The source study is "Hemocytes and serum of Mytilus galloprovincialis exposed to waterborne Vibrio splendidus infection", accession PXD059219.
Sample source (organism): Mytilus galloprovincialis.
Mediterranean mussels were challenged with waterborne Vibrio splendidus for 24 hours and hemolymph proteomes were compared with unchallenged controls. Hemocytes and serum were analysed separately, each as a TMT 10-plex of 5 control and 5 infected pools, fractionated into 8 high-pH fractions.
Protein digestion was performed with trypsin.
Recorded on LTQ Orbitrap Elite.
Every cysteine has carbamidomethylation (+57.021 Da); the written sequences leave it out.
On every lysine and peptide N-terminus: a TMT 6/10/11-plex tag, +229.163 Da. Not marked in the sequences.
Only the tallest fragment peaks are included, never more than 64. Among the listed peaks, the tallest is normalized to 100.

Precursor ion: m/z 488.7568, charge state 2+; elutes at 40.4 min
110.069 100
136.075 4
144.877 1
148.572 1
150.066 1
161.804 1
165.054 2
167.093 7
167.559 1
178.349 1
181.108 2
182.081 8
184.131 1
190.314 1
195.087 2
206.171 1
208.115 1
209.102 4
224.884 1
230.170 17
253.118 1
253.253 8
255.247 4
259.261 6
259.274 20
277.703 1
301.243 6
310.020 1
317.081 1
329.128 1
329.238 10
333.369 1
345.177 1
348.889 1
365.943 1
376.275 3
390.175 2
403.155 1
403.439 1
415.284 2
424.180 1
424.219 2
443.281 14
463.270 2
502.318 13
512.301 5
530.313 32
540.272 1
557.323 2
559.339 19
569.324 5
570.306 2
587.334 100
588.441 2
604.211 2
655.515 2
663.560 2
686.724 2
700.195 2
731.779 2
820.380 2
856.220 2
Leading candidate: VNSGHAY
Assignment confidence: 0.95
Other contenders: n/a
Modifications: only the fixed ones; Theoretical neutral mass: 975.4977 Da; Precursor error: +1.4 ppm; Bonds covered: 6 of 6; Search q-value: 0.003; Measured neutral mass: 975.499 Da; Peptide ends: one end was not made by the enzyme
Annotated peaks: H immonium 110.069, Y immonium 136.075, int GH-CO 167.093, int HA-CO 181.108, y_1 182.081, int GH 195.087, int HA 209.102, cleaved tag 230.170, y_2 253.118, a_1 301.243, b_1 329.238, y_3 390.175, a_2 415.284, b_2 443.281, a_3 502.318, b_3-H2O 512.301, b_3 530.313, a_4 559.339, b_4-H2O 569.324, b_4-NH3 570.306, b_4 587.334